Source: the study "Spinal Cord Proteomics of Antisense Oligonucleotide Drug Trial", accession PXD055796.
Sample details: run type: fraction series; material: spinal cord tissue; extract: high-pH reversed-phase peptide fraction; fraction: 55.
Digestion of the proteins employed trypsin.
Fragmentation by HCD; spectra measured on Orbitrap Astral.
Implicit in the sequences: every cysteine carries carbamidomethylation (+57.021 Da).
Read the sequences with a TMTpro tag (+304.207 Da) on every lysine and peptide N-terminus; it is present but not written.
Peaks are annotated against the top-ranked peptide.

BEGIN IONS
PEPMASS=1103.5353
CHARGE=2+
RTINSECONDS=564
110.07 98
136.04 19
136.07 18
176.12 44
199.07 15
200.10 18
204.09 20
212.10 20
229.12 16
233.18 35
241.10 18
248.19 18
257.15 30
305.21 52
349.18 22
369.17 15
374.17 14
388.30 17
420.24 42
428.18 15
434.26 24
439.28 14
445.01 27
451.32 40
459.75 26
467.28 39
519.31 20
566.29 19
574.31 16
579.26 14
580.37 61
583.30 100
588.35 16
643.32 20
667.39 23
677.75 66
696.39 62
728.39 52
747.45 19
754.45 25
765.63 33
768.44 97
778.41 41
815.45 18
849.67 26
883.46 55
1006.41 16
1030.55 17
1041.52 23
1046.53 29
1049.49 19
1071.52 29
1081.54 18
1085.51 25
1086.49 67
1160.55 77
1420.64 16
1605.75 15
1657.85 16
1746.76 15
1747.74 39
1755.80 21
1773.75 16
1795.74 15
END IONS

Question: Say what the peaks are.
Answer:
| m/z | ion |
|---|---|
| 451.32 | y1 +K |
| 580.37 | y2 +E |
| 667.39 | y3 +S |
| 768.44 | y4 +T |
| 883.46 | y5 +D |
| 1046.53 | y6 +Y |
| 583.30 | b2 +YD |
| 696.39 | b3 +L |
| 1160.55 | b7 |
| 1605.75 | y11-H2O |
| 1420.64 | b9-H2O |
| 136.07 | immonium Y |
| 305.21 | whole tag |

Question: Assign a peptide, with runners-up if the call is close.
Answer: YDLFSDDYDTSEK
Match confidence: 0.98
Also possible: none found

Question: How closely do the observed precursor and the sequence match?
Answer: Calc. m/z 1103.5378, error -2.3 ppm.